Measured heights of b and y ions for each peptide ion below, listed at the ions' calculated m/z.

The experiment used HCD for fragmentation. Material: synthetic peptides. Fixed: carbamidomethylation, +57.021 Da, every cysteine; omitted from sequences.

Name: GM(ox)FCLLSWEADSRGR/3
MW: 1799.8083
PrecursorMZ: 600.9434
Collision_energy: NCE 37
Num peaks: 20
175.119 10 y1
205.064 46 b2
232.140 9 y2
238.140 29 y4++
331.172 14 y6++
352.133 8 b3
395.694 2 y7++
475.274 35 y4
488.733 15 y8++
532.249 49 y9++
588.791 57 y10++
590.300 3 y5
645.333 68 y11++
661.338 11 y6
725.349 74 y12++
790.380 11 y7
798.883 100 y13++
976.460 3 y8
1063.492 9 y9
1176.576 3 y10

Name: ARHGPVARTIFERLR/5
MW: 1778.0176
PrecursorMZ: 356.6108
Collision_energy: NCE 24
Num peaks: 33
175.119 4 y1
183.106 37 b3++
211.617 10 b4++
222.656 5 y3++
228.146 10 b2
240.810 1 y5+++
260.143 1 b5++
282.500 2 b8+++
287.177 1 y4++
288.203 2 y2
309.677 2 b6++
316.182 1 b9+++
345.196 4 b7++
353.877 1 b10+++
360.711 10 y5++
364.221 1 y8+++
365.204 13 b3
387.900 20 y9+++
417.253 4 y6++
420.923 60 y10+++
422.226 10 b4
445.914 1 b12+++
453.274 100 y11+++
467.777 5 y7++
472.281 63 y12+++
473.770 1 b9++
497.948 1 b13+++
517.967 1 y13+++
530.312 2 b10++
581.346 1 y9++
603.846 1 b11++
618.347 1 b6
630.880 1 y10++

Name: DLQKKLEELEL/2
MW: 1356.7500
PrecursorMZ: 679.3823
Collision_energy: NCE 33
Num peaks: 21
132.102 49 y1
229.118 100 b2
261.145 17 y2
357.177 31 b3
374.229 6 y3
428.250 10 b7++
485.272 14 b4
492.772 24 b8++
549.314 21 b9++
565.327 10 y9++
613.367 38 b5
613.835 28 b10++
621.869 8 y10++
726.451 25 b6
855.493 35 b7
873.493 15 y7
984.536 40 b8
1001.588 24 y8
1097.620 25 b9
1129.646 6 y9
1226.663 8 b10

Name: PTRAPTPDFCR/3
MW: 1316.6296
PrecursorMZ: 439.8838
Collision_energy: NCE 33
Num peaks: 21
175.119 77 y1
178.108 2 b3++
199.108 13 b2
213.627 18 b4++
241.613 3 y3++
262.153 24 b5++
312.677 32 b6++
335.150 10 y2
347.652 65 y5++
355.209 10 b3
361.203 3 b7++
418.717 9 b8++
426.246 45 b4
482.218 68 y3
482.221 68 y8++
560.272 9 y9++
597.245 54 y4
610.796 52 y10++
624.346 35 b6
694.298 100 y5
795.345 4 y6

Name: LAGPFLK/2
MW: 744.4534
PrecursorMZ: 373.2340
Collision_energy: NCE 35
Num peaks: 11
147.113 31 y1
185.128 36 b2
242.150 4 b3
252.663 7 y4++
260.197 69 y2
339.203 1 b4
407.265 17 y3
486.271 19 b5
504.318 39 y4
561.340 80 y5
632.377 100 y6

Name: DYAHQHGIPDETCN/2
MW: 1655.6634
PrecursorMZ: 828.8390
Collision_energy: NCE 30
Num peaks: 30
133.061 3 y1
279.098 4 b2
293.091 39 y2
350.135 1 b3
394.139 15 y3
405.170 1 b7++
461.712 3 b8++
487.194 8 b4
510.238 1 b9++
523.182 2 y4
567.752 7 b10++
615.252 15 b5
632.273 9 b11++
638.209 1 y5
654.275 2 y11++
682.797 7 b12++
689.794 2 y12++
735.261 69 y6
752.311 14 b6
762.812 4 b13++
771.326 1 y13++
809.333 31 b7
848.345 1 y7
922.417 100 b8
1019.469 2 b9
1042.426 2 y9
1134.496 8 b10
1170.484 1 y10
1263.539 9 b11
1364.587 5 b12